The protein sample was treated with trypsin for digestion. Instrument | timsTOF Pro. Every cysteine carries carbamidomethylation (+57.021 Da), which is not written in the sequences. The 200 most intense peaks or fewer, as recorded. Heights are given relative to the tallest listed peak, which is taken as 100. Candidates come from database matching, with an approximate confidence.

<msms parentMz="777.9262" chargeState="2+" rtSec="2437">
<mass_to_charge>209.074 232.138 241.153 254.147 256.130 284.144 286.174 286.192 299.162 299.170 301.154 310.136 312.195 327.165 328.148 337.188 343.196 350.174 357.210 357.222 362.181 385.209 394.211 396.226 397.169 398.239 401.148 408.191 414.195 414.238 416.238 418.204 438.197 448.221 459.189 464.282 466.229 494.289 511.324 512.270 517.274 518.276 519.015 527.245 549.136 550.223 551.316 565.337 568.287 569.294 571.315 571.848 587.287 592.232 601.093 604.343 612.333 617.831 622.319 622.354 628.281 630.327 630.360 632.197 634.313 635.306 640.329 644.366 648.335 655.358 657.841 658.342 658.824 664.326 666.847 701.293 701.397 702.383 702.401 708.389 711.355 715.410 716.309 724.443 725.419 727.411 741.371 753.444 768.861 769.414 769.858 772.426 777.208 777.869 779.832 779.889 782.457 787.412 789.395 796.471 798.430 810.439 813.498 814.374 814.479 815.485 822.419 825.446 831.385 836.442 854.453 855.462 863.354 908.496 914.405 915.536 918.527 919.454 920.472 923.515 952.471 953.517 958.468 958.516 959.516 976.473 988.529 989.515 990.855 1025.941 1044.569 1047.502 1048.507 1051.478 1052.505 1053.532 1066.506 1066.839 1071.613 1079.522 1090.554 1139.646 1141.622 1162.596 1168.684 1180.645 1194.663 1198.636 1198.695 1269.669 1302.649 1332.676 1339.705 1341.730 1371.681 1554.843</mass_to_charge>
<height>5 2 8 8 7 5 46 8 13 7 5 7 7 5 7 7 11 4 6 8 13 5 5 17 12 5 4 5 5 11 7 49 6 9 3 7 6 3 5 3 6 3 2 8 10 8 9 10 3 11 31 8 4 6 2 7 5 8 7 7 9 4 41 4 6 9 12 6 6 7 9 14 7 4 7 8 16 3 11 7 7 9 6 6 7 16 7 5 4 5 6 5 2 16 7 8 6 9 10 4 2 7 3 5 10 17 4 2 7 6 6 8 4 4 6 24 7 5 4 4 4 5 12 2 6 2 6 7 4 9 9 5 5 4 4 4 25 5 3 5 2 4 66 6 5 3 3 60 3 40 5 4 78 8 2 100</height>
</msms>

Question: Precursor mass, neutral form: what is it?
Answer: 1553.838 Da, where the mass equals 2 times (m/z − 1.00728).

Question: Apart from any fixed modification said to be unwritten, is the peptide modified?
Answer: No modifications to list.

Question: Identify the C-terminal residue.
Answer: Arginine, written R.

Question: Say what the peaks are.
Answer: 418.20 -> y4; 517.27 -> y5 +V; 630.36 -> y6 +L; 701.40 -> y7 +A; 814.48 -> y8 +L; 915.54 -> y9 +T; 1044.57 -> y10 +E; 1141.62 -> y11 +P; 571.32 -> y11^2; 1198.64 -> y12 +G; 1269.67 -> y13 +A; 727.41 -> y15^2 +LA; 286.17 -> b3 +TLA; 357.21 -> b4 +A; 414.24 -> b5 +G; 640.33 -> b7 +PE; 741.37 -> b8 +T; 854.45 -> b9 +L; 1194.66 -> b13; 796.47 -> y8-H2O; 1180.65 -> y12-H2O; 396.23 -> b5-H2O; 622.32 -> b7-H2O; 836.44 -> b9-H2O; 612.33 -> a7; 769.41 -> p-NH3^2; 1554.84 -> p; 328.15 -> internal PET; 512.27 -> internal PETLA; 518.28 -> y5 M+1; 702.40 -> y7 M+1

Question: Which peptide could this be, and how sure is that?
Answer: TLAAGPETLALVGGER
Confidence: firm